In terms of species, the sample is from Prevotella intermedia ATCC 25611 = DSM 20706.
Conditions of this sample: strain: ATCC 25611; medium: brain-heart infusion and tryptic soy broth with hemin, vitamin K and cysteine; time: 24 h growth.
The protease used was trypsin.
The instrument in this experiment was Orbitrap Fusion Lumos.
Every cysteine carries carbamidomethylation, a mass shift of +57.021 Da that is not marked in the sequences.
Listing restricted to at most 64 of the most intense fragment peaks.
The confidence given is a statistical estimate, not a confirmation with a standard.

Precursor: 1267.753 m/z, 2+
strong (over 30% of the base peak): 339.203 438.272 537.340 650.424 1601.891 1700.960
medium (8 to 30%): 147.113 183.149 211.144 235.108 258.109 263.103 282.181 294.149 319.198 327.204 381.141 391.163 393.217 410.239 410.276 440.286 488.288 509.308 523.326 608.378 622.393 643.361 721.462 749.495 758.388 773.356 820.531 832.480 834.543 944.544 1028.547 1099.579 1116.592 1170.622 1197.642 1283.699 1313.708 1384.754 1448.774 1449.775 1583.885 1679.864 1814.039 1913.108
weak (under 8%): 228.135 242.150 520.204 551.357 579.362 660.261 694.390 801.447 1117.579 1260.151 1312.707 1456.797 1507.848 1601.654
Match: IAPLQVVIVPIFKGDEQLAALTAK
Confidence: 90%
Other possibilities: n/a
Modified residues: none; Chemical formula: C119H200N28O32; Calculated mass: 2533.4883 Da; Explained intensity: 54%; Cleavages seen: 10 of 23; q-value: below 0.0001; From protein: Proline--tRNA ligase (proS, A0A2M8M3A4); Protein's organism: Prevotella intermedia; Precursor neutral mass: 2533.491 Da; Residues whose order the peaks leave open: I1-P3, L4-Q5, P10-K13, G14-D15, E16-L21, T22-A23
Fragment matches: 147.113 (y1) | 282.181 (b3) | 319.198 (y3) | 327.204 (int. QVV) | 339.203 (int. PLQ) | 410.239 (int. APLQ) | 438.272 (int. PLQV) | 440.286 (int. LQVV) | 523.326 (b5) | 537.340 (int. PLQVV) | 622.393 (b6) | 650.424 (int. PLQVVI) | 721.462 (b7) | 801.447 (y15^2) | 834.543 (b8) | 944.544 (y9) | 1116.592 (y11) | 1583.885 (y15-18) | 1601.891 (y15) | 1700.960 (y16) | 1814.039 (y17) | 1913.108 (y18)
Probably co-isolated: DFQEGTLTEAEAQELIDHIVM(ox)K (2+, m/z 1267.11): 263.103 (b2) | 294.149 (y2) | 391.163 (b3) | 393.217 (y3) | 520.204 (b4) | 643.361 (y5) | 758.388 (y6)